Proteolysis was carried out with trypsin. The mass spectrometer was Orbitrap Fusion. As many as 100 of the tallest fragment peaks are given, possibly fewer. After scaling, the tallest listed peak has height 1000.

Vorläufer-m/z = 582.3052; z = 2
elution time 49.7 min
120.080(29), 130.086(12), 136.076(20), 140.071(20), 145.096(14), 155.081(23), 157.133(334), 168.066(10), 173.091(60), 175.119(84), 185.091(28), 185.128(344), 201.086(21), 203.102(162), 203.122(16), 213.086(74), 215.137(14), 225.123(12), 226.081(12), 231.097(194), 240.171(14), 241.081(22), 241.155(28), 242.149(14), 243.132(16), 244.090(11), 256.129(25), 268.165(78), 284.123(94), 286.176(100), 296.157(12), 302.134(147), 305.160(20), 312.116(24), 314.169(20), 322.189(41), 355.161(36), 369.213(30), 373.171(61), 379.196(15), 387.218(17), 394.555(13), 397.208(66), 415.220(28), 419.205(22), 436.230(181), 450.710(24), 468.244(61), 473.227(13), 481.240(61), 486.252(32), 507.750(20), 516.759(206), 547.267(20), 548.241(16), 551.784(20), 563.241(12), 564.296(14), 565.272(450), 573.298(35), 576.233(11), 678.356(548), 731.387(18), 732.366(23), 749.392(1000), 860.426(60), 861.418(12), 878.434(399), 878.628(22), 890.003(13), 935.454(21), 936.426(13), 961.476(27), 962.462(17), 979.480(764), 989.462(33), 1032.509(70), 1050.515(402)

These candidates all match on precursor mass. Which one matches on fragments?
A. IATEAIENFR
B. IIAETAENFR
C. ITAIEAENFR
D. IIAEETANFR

IATEAIENFR, candidate A.

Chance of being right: 99%
Fragment assignments: 120.08 -> imm(F), 145.10 -> int. AT-CO, 155.08 -> int. AT-H2O, 157.13 -> a2, 173.09 -> int. AT, 175.12 -> y1, 185.13 -> b2, 201.09 -> int. EA, 203.10 -> int. TE-CO, 213.09 -> int. TE-H2O, 215.14 -> int. IE-CO, 225.12 -> int. IE-H2O, 226.08 -> int. EN-H2O, 231.10 -> int. TE, 243.13 -> int. IE, 244.09 -> int. EN, 268.17 -> b3-H2O, 284.12 -> int. ATE-H2O, 286.18 -> b3, 296.16 -> int. EAI-H2O, 302.13 -> int. ATE, 305.16 -> y2-NH3, 314.17 -> int. EAI, 322.19 -> y2, 373.17 -> int. ATEA, 397.21 -> b4-H2O, 415.22 -> b4, 419.21 -> y3-NH3, 436.23 -> y3, 468.24 -> b5-H2O, 481.24 -> y8-H2O++, 486.25 -> b5, 516.76 -> y9-H2O++, 548.24 -> y4-NH3, 565.27 -> y4, 573.30 -> parent-H2O++, 678.36 -> y5, 731.39 -> y6-H2O, 732.37 -> y6-NH3, 749.39 -> y6, 860.43 -> y7-H2O, 878.43 -> y7, 961.48 -> y8-H2O, 962.46 -> y8-NH3, 979.48 -> y8, 1032.51 -> y9-H2O, 1050.52 -> y9